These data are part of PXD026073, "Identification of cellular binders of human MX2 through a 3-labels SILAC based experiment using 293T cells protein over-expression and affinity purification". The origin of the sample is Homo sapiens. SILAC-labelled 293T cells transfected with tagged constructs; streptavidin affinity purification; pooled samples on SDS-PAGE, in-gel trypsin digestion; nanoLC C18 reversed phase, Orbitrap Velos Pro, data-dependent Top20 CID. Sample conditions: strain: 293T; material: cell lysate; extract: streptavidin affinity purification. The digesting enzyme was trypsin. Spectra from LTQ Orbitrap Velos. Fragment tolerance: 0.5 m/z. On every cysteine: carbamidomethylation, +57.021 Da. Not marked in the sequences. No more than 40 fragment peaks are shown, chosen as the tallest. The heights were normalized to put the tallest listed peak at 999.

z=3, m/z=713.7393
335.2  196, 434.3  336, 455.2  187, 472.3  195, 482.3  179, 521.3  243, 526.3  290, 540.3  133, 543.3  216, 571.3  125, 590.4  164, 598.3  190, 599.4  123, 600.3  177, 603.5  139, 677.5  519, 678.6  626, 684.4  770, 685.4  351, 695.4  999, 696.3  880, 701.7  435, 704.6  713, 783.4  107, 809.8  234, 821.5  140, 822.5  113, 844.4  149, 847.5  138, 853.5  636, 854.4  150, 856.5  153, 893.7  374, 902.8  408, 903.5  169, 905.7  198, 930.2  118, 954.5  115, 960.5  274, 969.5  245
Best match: DLEK(+4.03)PFLLPVEAVYSVPGR(+6.02)
Reliability: 0.90
Modified residues: a SILAC label on K4 and a heavy SILAC label on R19
Elemental formula: C94[13C]6H153[2H]4N23O28
Calculated mass: 2138.2021 Da
Backbone bonds with an ion: 8 of 18
Protein match: Elongation factor Tu, mitochondrial (TUFM, P49411)
Position in protein: 256-274
Species: Homo sapiens
Precursor neutral mass: 2138.196 Da
Stretches of unproven order: D1-L7, P9-E11, P17-R19
Ion assignments:
  335.2 y_3
  434.3 y_4
  521.3 y_5
  590.4 y_11++
  678.6 b_12++
  684.4 y_6
  685.4 y_6 13C
  783.4 y_7
  809.8 b_14++
  847.5 b_7
  853.5 b_15++
  854.4 y_8
  902.8 b_16++
  960.5 b_8